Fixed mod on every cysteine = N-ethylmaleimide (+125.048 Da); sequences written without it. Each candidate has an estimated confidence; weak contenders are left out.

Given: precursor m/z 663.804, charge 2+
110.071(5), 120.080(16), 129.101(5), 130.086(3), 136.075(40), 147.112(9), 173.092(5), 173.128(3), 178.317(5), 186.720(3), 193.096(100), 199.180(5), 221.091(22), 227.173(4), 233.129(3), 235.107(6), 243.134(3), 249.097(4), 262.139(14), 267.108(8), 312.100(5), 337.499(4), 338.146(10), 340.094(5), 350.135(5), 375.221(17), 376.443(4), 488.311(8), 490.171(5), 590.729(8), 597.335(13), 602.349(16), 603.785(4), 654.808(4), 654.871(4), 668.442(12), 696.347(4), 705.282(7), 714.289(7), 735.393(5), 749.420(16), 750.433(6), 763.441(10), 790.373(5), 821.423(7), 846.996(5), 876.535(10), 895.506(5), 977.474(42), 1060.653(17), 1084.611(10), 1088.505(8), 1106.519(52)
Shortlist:
- GYECFNILDK	very high
Elemental formula: C60H87N13O19S; Monoisotopic mass: 1325.5962 Da; Share of listed intensity explained: 65%; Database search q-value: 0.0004; Neutral mass: 1325.593 Da; Residues whose order the peaks leave open: G1-Y2
Ions assigned: y1 at 147.112 | y2 at 262.139 | y3 at 375.221 | y4 at 488.311 | y5 at 602.349 | y6 at 749.420 | y7 at 977.474 | y8 at 1106.519 | b2 at 221.091 | b3 at 350.135 | y1-H2O at 129.101 | y1-NH3 at 130.086 | y8-H2O at 1088.505 | a2 at 193.096 | parent-H2O++ at 654.808 | internal-IL-CO at 199.180 | internal-IL at 227.173 | internal-CFN at 490.171 | immonium F at 120.080 | immonium Y at 136.075

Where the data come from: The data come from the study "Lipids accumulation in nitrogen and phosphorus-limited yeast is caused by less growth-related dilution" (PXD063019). The study's record names Yarrowia lipolytica and Rhodotorula toruloides. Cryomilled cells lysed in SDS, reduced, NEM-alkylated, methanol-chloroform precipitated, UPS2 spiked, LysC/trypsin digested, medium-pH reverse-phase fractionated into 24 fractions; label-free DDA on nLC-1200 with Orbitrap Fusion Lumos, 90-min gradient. Digestion: trypsin. MS2 fragmentation method: HCD.